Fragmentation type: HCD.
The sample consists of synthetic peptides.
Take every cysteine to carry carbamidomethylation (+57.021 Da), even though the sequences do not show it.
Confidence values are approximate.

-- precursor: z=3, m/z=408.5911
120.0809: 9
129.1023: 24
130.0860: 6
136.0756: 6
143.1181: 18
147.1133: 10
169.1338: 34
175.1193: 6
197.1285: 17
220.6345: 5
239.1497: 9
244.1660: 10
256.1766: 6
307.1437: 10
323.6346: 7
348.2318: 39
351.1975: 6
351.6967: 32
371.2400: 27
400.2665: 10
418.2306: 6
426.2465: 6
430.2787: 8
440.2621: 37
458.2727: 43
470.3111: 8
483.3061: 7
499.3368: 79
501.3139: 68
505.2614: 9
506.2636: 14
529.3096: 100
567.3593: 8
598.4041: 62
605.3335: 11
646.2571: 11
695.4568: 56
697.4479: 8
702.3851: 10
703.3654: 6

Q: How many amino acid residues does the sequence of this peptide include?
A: Residues: 11.

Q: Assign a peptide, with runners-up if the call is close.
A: RTISAPVVRPK
Estimated confidence: 0.99

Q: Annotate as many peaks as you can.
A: 529.3096 = b5, 499.3368 = y4, 501.3139 = a5, 598.4041 = y5, 695.4568 = y6, 458.2727 = b4, 348.2318 = y6++, 440.2621 = b4-H2O, 169.1338 = int. PV-CO, 371.2400 = b3, 129.1023 = y1-H2O, 197.1285 = int. PV, 400.2665 = y3, 147.1133 = y1, 244.1660 = y2, 430.2787 = a4, 256.1766 = int. VR, 130.0860 = y1-NH3, 220.6345 = b4-H2O++

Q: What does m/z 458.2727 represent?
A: The signal at m/z 458.2727 is annotated b4: the first 4 residues (RTIS), charge 1+.

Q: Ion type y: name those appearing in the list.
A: y1, y2, y3, y4, y5 and y6.

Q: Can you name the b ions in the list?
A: b3, b4 and b5.